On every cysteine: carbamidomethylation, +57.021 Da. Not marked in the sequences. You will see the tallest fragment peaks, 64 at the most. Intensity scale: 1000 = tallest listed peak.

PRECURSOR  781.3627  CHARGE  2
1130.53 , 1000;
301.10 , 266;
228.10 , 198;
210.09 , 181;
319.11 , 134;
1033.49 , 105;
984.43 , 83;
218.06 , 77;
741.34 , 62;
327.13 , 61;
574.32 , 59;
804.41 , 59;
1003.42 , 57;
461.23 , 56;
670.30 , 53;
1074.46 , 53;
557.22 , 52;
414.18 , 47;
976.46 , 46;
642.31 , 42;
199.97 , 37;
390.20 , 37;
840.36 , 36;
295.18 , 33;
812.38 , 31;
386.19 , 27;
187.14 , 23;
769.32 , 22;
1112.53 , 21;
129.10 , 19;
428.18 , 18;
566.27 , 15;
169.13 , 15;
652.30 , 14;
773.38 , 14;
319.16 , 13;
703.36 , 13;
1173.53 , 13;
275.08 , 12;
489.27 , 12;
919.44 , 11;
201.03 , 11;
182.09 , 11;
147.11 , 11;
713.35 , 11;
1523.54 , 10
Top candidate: GCTIPGGDTELAAGDK
P(correct): 99%
Modified residues: only the fixed ones; Molecular formula: C63H104N18O26S; Intensity explained: 66%; Backbone bonds with an ion: 13 of 15; Measured neutral mass: 1560.711 Da; Order taken from the database: G1-C2, G14-D15
Fragment assignments:
y1-H2O 129.10
y1 147.11
b2 218.06
b3-H2O 301.10
b3 319.11
y3 319.16
int(PGGD) 327.13
y4 390.20
b4-H2O 414.18
int(PGGDT) 428.18
y5 461.23
int(PGGDTE) 557.22
y6 574.32
y7 703.36
y8 804.41
y9 919.44
y10 976.46
y11 1033.49
y12-H2O 1112.53
y12 1130.53

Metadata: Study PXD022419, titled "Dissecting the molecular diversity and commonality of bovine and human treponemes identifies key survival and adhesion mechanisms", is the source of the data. Cell pellets lysed in SDS/DTT with heating and sonication, FASP digestion with trypsin, desalted; nanoLC on a 50 cm C18 column with a 90 min gradient; Q Exactive data-dependent top-10 HCD. The digesting enzyme was trypsin. Acquisition was done on Q Exactive.